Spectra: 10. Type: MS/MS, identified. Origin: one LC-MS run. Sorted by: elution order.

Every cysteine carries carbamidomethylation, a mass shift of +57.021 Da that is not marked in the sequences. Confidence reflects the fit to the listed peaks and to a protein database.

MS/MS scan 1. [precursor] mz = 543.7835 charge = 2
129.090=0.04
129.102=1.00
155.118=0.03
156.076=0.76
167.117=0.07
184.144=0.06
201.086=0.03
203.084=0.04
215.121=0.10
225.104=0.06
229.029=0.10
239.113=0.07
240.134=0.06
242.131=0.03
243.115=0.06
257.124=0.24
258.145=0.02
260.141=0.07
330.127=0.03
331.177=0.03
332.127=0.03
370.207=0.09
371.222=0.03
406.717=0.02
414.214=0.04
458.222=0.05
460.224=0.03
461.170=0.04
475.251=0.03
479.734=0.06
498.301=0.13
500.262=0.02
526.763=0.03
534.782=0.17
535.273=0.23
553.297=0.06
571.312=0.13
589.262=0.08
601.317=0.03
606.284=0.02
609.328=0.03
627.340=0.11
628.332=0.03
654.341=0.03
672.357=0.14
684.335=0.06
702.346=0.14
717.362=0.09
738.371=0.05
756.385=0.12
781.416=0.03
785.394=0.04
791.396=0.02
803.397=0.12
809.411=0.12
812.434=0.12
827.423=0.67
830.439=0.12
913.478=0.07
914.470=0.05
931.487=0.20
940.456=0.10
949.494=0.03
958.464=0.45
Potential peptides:
#1 KMAEEKLTH: 0.99
Taxon: Homo sapiens
Precursor neutral mass: 1085.552 Da
Assigned peaks: y1 (156.076) | int. AE (201.086) | int. MA (203.084) | y2-H2O (239.113) | int. EK-H2O (240.134) | b2-H2O (242.131) | b2-NH3 (243.115) | y2 (257.124) | int. EK (258.145) | b2 (260.141) | int. AEE (330.127) | b3 (331.177) | int. MAE (332.127) | y3 (370.207) | b7-H2O++ (406.717) | y7++ (414.214) | int. AEEK (458.222) | b4 (460.224) | int. MAEE (461.170) | y8++ (479.734) | y4 (498.301) | parent-H2O++ (534.782) | parent-NH3++ (535.273) | b5 (589.262) | y5-H2O (609.328) | y5 (627.340) | b6 (717.362) | y6-H2O (738.371) | y6 (756.385) | y7-H2O (809.411) | b7-H2O (812.434) | y7 (827.423) | b7 (830.439) | b8-H2O (913.478) | b8-NH3 (914.470) | b8 (931.487) | y8-H2O (940.456) | y8 (958.464)

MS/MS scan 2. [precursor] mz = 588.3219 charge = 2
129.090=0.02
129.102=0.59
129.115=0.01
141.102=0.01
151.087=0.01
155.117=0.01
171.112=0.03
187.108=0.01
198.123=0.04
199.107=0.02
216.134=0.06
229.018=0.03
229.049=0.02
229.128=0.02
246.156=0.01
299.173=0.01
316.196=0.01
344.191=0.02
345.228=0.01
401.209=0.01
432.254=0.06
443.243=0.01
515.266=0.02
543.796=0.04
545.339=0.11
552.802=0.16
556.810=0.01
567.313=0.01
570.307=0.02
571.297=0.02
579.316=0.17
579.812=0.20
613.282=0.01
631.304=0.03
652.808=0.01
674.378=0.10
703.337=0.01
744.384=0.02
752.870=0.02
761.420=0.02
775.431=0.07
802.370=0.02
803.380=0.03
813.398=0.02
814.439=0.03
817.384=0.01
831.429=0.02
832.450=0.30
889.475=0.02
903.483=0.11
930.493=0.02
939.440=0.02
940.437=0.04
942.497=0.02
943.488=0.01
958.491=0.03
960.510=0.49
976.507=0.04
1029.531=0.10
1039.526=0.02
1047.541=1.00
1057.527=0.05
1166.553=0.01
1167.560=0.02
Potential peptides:
#1 KSGAGTELSVRA: 0.99
Precursor neutral mass: 1174.629 Da
Assigned peaks: imm. R (129.115) | int. SV (187.108) | b2-H2O (198.123) | b2-NH3 (199.107) | b2 (216.134) | y2-NH3 (229.128) | y2 (246.156) | a4 (316.196) | b4 (344.191) | y3 (345.228) | b5 (401.209) | y4 (432.254) | y9-H2O++ (443.243) | y11-H2O++ (515.266) | b11++ (543.796) | y5 (545.339) | parent-H2O++ (579.316) | parent-NH3++ (579.812) | b7-H2O (613.282) | b7 (631.304) | y6 (674.378) | b8 (744.384) | y7 (775.431) | b9-H2O (813.398) | y8-H2O (814.439) | b9 (831.429) | y8 (832.450) | y9 (903.483) | b10 (930.493) | y10-H2O (942.497) | y10-NH3 (943.488) | y10 (960.510) | y11-H2O (1029.531) | y11 (1047.541)

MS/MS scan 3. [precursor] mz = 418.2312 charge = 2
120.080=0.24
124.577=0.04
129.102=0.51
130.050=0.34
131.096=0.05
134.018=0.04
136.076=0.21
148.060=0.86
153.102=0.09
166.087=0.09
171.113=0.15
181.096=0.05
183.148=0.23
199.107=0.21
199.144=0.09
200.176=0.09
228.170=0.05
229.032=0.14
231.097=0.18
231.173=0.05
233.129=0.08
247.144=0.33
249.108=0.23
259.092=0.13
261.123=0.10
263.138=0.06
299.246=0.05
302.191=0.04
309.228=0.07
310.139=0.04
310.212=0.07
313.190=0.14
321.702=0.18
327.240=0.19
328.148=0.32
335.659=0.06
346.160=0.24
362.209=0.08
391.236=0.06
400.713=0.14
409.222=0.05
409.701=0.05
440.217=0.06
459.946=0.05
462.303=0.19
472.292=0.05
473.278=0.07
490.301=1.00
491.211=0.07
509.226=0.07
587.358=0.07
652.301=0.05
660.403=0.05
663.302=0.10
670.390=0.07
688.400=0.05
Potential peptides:
#1 KVVYPTE: 0.99
Taxon: Homo sapiens
Precursor neutral mass: 834.448 Da
Assigned peaks: y1-H2O (130.050) | imm. Y (136.076) | y1 (148.060) | int. PT-CO (171.113) | int. PT-H2O (181.096) | int. PT (199.107) | int. VV (199.144) | a2 (200.176) | b2 (228.170) | y2-H2O (231.097) | int. YP-CO (233.129) | y2 (249.108) | int. YP (261.123) | int. VY (263.138) | a3 (299.246) | b3-H2O (309.228) | b3-NH3 (310.212) | b3 (327.240) | y3-H2O (328.148) | y3 (346.160) | int. VVY (362.209) | parent-H2O++ (409.222) | a4 (462.303) | b4-H2O (472.292) | b4-NH3 (473.278) | b4 (490.301) | y4-H2O (491.211) | y4 (509.226) | b5 (587.358) | a6 (660.403) | b6-H2O (670.390) | b6 (688.400)

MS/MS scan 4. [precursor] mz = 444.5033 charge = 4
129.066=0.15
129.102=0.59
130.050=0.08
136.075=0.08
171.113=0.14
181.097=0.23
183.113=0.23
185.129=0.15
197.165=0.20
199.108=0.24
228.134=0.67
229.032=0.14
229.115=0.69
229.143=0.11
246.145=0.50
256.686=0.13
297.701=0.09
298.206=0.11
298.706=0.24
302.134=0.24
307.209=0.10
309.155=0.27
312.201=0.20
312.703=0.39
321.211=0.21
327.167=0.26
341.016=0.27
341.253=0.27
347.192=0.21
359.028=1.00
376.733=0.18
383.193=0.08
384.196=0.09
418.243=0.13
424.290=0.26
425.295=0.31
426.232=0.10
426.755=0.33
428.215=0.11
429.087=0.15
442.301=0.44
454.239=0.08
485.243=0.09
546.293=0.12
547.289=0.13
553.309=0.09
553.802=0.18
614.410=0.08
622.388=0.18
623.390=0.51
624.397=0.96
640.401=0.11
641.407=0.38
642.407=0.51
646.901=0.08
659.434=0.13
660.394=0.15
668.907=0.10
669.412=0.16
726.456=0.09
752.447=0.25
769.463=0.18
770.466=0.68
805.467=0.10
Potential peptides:
#1 KRGEVVTIRVPTHPEG: 0.90
Taxon: Homo sapiens
Precursor neutral mass: 1773.984 Da
Assigned peaks: y3 (302.134) | b4-NH3 (454.239) | b5-NH3 (553.309) | y10++ (553.802) | a6 (641.407) | b12-NH3++ (660.394) | b12++ (668.907) | b6 (669.412) | b7-H2O (752.447) | b7 (770.466)

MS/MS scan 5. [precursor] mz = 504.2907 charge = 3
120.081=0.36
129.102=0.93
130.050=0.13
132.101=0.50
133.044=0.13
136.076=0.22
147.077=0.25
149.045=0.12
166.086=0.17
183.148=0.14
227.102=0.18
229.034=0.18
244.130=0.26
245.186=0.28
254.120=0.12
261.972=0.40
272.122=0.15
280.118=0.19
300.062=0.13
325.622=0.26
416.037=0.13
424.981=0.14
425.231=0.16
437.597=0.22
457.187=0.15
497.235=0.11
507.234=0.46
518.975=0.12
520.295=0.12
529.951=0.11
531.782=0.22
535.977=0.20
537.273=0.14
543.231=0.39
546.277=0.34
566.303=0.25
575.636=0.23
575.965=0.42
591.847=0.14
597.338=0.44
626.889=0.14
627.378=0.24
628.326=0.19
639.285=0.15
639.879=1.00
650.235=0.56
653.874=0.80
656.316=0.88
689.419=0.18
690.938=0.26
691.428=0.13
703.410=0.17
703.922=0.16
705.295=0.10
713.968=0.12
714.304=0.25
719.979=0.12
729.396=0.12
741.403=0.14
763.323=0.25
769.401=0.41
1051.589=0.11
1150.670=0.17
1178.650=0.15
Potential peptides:
#1 KVGQEIEVRPGIVS: 0.90
Taxon: Homo sapiens
Precursor neutral mass: 1509.850 Da
Assigned peaks: b9++ (520.295) | b11++ (597.338) | b12++ (653.874) | b13++ (703.410)

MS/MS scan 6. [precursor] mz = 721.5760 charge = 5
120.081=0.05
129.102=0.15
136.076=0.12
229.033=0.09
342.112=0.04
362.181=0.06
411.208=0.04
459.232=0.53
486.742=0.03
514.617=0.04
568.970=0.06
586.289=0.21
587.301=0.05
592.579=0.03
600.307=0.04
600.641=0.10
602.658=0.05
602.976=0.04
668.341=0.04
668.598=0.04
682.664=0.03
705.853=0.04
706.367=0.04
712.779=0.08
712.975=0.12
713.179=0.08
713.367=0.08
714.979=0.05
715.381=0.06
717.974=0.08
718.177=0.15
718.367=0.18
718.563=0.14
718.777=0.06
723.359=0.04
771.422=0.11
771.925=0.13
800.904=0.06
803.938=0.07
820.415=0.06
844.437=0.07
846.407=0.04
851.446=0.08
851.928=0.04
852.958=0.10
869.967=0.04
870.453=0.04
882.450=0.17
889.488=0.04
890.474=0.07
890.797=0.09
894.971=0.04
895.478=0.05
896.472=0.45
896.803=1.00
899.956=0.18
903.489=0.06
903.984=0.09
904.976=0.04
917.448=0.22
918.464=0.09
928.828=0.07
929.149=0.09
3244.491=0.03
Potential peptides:
#1 KGADRSTSQRIEVLYTPTAMIRPDPPHPREGQ: 0.90
Taxon: Homo sapiens
Precursor neutral mass: 3602.844 Da
Assigned peaks: b3-H2O++ (120.081) | imm. Y (136.076) | y6++ (362.181) | y8++ (459.232) | b14+++ (514.617) | b15+++ (568.970) | y5 (586.289) | y16+++ (600.307) | b16+++ (602.658) | b13-NH3++ (706.367) | parent-H2O^5 (717.974) | parent-NH3^5 (718.177) | y6 (723.359) | b14++ (771.422) | b14++ M+1 (771.925) | y14++ (800.904) | y7 (820.415) | b15-NH3++ (844.437) | b15++ (852.958) | b16-NH3++ (894.971) | b16-NH3++ M+1 (895.478) | b24+++ (896.472) | b24+++ M+1 (896.803) | y16++ (899.956) | b16++ (903.489) | b16++ M+1 (903.984) | y8 (917.448) | b25+++ (928.828)

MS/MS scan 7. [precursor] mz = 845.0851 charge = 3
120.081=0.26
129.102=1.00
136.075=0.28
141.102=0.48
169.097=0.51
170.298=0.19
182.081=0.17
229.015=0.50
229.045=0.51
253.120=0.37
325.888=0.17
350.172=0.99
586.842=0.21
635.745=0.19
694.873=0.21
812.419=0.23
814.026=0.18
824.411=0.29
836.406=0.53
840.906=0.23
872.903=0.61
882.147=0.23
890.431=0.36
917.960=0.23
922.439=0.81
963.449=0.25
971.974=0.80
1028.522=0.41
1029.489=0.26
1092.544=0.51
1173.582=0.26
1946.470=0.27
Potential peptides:
#1 KAVSPENM[+15.9949]VTFSENHGVVIQPAY: 0.90
Taxon: Homo sapiens
Precursor neutral mass: 2532.233 Da
Assigned peaks: imm. F (120.081) | imm. Y (136.075) | b3-H2O++ (141.102) | int. PA (169.097) | y1 (182.081) | y2 (253.120) | y3 (350.172) | b16++ (872.903) | b17++ (922.439) | b18++ (971.974) | b19++ (1028.522) | b20++ (1092.544)

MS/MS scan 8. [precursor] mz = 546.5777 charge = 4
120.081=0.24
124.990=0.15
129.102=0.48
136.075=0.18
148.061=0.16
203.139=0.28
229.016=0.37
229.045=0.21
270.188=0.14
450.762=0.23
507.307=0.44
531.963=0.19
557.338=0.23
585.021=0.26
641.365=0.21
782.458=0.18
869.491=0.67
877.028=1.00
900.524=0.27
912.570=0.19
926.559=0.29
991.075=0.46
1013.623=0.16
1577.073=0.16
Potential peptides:
#1 KRLQTSSVLVSGLRGLGVEIA: 0.90
Taxon: Homo sapiens
Precursor neutral mass: 2182.282 Da
Assigned peaks: y2 (203.139) | b8++ (450.762) | b9++ (507.307) | b17+++ (585.021) | b17++ (877.028) | b8 (900.524) | b18++ (926.559) | b19++ (991.075) | b9 (1013.623)

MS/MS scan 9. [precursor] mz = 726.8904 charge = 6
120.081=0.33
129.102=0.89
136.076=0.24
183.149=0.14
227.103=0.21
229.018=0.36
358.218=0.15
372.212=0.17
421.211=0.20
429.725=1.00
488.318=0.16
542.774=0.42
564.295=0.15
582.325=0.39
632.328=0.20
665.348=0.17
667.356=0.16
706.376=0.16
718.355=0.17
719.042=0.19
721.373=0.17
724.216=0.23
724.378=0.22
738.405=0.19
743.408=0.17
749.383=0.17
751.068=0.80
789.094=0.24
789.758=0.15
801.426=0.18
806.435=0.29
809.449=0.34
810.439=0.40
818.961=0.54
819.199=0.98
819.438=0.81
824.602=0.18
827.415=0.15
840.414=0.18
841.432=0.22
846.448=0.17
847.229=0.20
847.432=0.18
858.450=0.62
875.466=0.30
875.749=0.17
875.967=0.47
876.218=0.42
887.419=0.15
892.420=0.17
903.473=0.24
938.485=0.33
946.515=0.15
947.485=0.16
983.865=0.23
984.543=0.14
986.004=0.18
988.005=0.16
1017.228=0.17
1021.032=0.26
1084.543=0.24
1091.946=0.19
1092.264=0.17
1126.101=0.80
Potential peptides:
#1 KNRSSAVDPEPQVKLEDVLPLAFTRLCEPKEASYSLIR: 0.90
Taxon: Homo sapiens
Precursor neutral mass: 4355.299 Da
Assigned peaks: imm. F (120.081) | imm. Y (136.076) | int. PE (227.103) | b7++ (372.212) | b8-NH3++ (421.211) | b8++ (429.725) | y4 (488.318) | b10++ (542.774) | y10++ (582.325) | y12-NH3++ (718.355) | y6 (738.405) | b7 (743.408) | y19+++ (751.068) | y7 (809.449) | b8 (858.450) | y15-NH3++ (903.473) | y8 (938.485) | b17++ (947.485) | b18-H2O++ (988.005) | y17++ (1021.032) | b10 (1084.543) | y19++ (1126.101)

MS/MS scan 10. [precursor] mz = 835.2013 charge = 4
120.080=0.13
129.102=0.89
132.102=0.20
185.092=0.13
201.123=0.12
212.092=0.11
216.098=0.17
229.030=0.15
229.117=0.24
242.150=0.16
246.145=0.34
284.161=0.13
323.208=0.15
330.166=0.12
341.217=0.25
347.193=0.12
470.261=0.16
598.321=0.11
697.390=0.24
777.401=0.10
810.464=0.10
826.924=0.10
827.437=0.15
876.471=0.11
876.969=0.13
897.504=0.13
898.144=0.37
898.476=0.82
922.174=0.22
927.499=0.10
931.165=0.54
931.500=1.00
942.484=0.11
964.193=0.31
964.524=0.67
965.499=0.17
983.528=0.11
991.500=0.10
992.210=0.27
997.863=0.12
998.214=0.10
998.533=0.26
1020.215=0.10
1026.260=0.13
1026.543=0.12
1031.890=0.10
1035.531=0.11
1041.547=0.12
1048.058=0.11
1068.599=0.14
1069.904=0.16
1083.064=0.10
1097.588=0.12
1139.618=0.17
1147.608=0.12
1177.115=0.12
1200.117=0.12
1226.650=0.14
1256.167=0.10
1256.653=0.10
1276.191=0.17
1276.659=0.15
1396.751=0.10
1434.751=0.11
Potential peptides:
#1 [+42.0106]-AKVEQVLSLEPQHELKFRGPFTDVVTTNL: 0.99
Taxon: Homo sapiens
Precursor neutral mass: 3336.776 Da
Assigned peaks: imm. F (120.080) | y1 (132.102) | y2-NH3 (229.117) | b2 (242.150) | y2 (246.145) | b3-H2O (323.208) | y3-NH3 (330.166) | b3 (341.217) | y3 (347.193) | b4 (470.261) | b5 (598.321) | b6 (697.390) | b7 (810.464) | b8 (897.504) | b23+++ (898.144) | b23+++ M+1 (898.476) | b16-H2O++ (927.499) | b24+++ (931.165) | b24+++ M+1 (931.500) | b25+++ (964.193) | b25+++ M+1 (964.524) | y9-H2O (991.500) | b26+++ (997.863) | b10 (1139.618) | y22-NH3++ (1256.167) | y25++ (1434.751)

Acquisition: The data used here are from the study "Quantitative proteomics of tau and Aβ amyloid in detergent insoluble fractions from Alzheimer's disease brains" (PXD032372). Origin (species): Homo sapiens. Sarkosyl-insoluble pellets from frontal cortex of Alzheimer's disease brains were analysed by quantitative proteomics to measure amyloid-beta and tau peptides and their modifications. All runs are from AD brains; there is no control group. Sample details: material: frontal cortex; clinical group: Alzheimer's disease. The proteins underwent Lys-N digestion. The mass spectrometer used was Orbitrap Eclipse, with HCD as the fragmentation method.